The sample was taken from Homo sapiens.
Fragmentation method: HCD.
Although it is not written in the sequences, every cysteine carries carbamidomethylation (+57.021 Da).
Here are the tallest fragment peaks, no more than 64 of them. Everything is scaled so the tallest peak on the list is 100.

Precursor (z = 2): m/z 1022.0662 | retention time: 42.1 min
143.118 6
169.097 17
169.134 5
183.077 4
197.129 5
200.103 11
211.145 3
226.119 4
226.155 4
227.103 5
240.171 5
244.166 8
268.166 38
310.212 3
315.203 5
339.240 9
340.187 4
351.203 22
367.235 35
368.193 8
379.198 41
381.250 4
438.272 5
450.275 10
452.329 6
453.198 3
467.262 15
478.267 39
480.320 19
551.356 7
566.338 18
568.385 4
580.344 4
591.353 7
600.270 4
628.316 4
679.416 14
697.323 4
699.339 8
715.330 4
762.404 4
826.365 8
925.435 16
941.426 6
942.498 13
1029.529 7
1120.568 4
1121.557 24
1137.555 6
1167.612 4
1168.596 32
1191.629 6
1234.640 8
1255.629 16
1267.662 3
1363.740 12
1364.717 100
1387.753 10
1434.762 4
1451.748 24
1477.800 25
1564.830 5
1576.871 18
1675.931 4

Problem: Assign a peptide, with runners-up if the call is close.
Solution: AQPAVVLPVPQ(deam)PEIMEVPK, 99%

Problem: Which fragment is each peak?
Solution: 183.077 b2-NH3, 200.103 b2, 226.155 y2-H2O, 244.166 y2, 268.166 int PAV, 310.212 int VLP, 340.187 int PEI, 367.235 int PAVV, 368.193 b4, 453.198 int PQ(deam)PE, 467.262 b5, 480.320 int PAVVL, 600.270 int PEIME, 679.416 b7, 697.323 int PQ(deam)PEIM, 699.339 int PEIMEV, 942.498 y8, 1168.596 y10, 1267.662 y11, 1364.717 y12, 1477.800 y13, 1576.871 y14, 1675.931 y15

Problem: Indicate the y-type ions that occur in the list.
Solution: y2, y8, y10, y11, y12, y13, y14 and y15.

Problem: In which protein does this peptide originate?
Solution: Beta-casein (CSN2, P05814), residues 85 to 103.